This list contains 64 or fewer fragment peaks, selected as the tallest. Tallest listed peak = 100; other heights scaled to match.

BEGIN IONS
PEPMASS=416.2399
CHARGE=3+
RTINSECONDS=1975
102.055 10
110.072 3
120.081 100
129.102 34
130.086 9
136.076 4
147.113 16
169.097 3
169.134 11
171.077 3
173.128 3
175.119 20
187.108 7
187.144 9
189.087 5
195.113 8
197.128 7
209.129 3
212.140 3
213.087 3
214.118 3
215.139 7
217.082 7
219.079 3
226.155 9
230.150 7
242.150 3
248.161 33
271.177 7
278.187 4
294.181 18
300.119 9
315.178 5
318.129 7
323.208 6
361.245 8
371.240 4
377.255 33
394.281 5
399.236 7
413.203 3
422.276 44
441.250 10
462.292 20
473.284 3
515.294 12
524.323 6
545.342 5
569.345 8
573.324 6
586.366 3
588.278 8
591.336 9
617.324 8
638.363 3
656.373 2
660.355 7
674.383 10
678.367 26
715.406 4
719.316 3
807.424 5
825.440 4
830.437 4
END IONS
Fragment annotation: y1 = 147.113; y2 = 248.161; y3 = 361.245; y4 = 462.292; y5 = 591.336; y6 = 678.367; y7 = 825.440; b2 = 226.155; b3 = 323.208; b4 = 422.276; b5 = 569.345; b6 = 656.373; y1-H2O = 129.102; y1-NH3 = 130.086; y2-H2O = 230.150; y5-H2O = 573.324; y6-H2O = 660.355; y7-H2O = 807.424; b2-NH3 = 209.129; b6-H2O = 638.363; a4 = 394.281; internal-PV-CO = 169.134; internal-TI-CO = 187.144; internal-SE-CO = 189.087; internal-PP = 195.113; internal-PV = 197.128; internal-TI = 215.139; internal-SE = 217.082; internal-PPV = 294.181; internal-SET-H2O = 300.119; internal-SET = 318.129; internal-PPVF = 441.250; immonium E = 102.055; immonium F = 120.081
Interpretation: KPPVFSETITK (0.99)
PTMs: none | Share of listed intensity explained: 72% | Bonds covered: 9 of 10 | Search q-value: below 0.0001 | Observed mass: 1245.698 Da | Order not shown by the fragments: K1-P2

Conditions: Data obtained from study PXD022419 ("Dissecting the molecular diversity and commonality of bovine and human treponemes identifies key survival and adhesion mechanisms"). Sample details: organism: Treponema phagedenis; material: cell pellet. The proteins had been digested by trypsin. Spectra from Q Exactive.